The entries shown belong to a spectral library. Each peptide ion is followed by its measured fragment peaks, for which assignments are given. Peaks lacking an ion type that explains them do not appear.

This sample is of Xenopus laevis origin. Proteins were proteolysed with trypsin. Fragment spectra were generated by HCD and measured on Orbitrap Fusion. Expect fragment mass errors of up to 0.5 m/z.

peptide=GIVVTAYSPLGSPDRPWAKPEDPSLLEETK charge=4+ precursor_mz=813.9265
129.14, 0.36 "y1-H2O"; 136.02, 0.50 "Imm-Y"; 143.11, 0.53 "a2"; 171.12, 0.79 "b2"; 185.14, 0.23 "b4^2"
270.08, 0.58 "b3"; 369.12, 0.19 "b4"; 629.38, 0.19 "y11^2"; 751.64, 0.15 "y20^3"; 821.64, 0.90 "y22^3"
850.70, 0.53 "y23^3"; 916.35, 0.45 "y8"; 962.32, 0.31 "y26^3"; 1054.74, 0.23 "y18^2"; 1126.64, 0.35 "y20^2"
1127.44, 0.39 "b12-H2O"; 1183.56, 0.37 "y21^2"; 1232.04, 1.00 "y22^2"; 1257.51, 0.19 "y11"; 1275.44, 0.22 "y23^2"
1357.13, 0.28 "y24^2"; 1357.83, 0.12 "b14"
Match confidence: secure

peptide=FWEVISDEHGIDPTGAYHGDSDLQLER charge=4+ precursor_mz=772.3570
136.02, 0.14 "Imm-Y"; 159.09, 0.15 "Imm-W"; 174.96, 0.77 "y1"; 306.10, 0.61 "a2"; 316.03, 0.14 "b2-H2O"
334.02, 0.43 "b2"; 463.14, 0.18 "b3"; 464.14, 0.07 "b3 13C"; 585.41, 0.32 "y10^2"; 658.21, 0.14 "y5"
694.52, 0.23 "y19^3"; 744.38, 0.21 "b6-H2O"; 754.37, 0.11 "b13-H2O^2"; 756.21, 0.12 "y6-NH3"; 804.95, 0.38 "y22^3 or b14-H2O^2"
830.02, 0.63 "y15^2"; 842.74, 0.58 "b15^2 or y23^3"; 860.21, 0.23 "y7"; 875.65, 0.42 "y24^3"; 918.77, 1.00 "y25^3"
972.84, 0.47 "y18^2"; 1032.33, 0.37 "y9"; 1033.38, 0.29 "y9 13C"; 1041.07, 0.18 "y19^2"; 1096.43, 0.12 "y20-H2O^2"
1105.60, 0.08 "y20^2"; 1169.51, 0.16 "y10"; 1170.40, 0.12 "y10 13C"; 1206.59, 0.14 "y22^2"; 1263.36, 0.11 "y23^2"
Match confidence: secure

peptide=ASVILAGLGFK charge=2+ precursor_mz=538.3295
120.21, 0.40 "Imm-F"; 129.11, 0.28 "y1-H2O"; 147.11, 0.25 "y1"; 159.08, 0.26 "b2"; 240.08, 0.74 "b3-H2O"
258.09, 0.35 "b3"; 343.14, 0.16 "a4"; 351.18, 0.23 "y3"; 371.14, 0.21 "b4"; 463.97, 0.18 "y4"
521.20, 0.45 "y5"; 522.38, 0.18 "y5 13C"; 592.24, 0.71 "y6"; 593.14, 0.34 "y6 13C"; 705.29, 1.00 "y7"
706.34, 0.52 "y7 13C"; 818.35, 0.73 "y8"; 819.39, 0.46 "y8 13C"; 917.51, 0.19 "y9"
Match confidence: secure